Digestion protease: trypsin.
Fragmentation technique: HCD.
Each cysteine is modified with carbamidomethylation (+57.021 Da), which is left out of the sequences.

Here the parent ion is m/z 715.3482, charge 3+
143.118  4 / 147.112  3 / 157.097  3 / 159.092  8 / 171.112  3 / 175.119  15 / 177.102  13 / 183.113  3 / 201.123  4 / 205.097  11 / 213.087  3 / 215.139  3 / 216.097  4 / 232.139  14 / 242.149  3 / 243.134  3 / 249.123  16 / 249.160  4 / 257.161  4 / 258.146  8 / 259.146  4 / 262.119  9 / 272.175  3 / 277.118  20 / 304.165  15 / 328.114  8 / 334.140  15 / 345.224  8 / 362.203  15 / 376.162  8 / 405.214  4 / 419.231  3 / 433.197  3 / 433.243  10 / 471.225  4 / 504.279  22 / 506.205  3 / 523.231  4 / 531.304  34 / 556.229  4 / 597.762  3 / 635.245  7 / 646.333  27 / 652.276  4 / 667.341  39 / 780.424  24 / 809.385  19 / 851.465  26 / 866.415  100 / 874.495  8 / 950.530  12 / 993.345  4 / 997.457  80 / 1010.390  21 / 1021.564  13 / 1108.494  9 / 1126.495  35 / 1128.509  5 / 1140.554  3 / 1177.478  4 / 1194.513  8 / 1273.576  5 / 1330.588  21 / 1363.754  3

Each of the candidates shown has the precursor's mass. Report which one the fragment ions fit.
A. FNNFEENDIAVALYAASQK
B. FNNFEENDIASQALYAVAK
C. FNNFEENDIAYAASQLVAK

Answer: A
Series b and y, matched ions: 15 for A, 9 for B and 9 for C.

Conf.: 99%
Matched peaks:
y1: 147.112
internal AVA: 242.149
y2-H2O: 257.161
y2-NH3: 258.146
b2: 262.119
y3: 362.203
b3: 376.162
internal ALYA: 419.231
y4: 433.243
y5: 504.279
b4-NH3: 506.205
b4: 523.231
b5-NH3: 635.245
b5: 652.276
y6: 667.341
y7: 780.424
y8: 851.465
y9: 950.530
b8-NH3: 993.345
b8: 1010.390
y10: 1021.564
b10-NH3: 1177.478
b10: 1194.513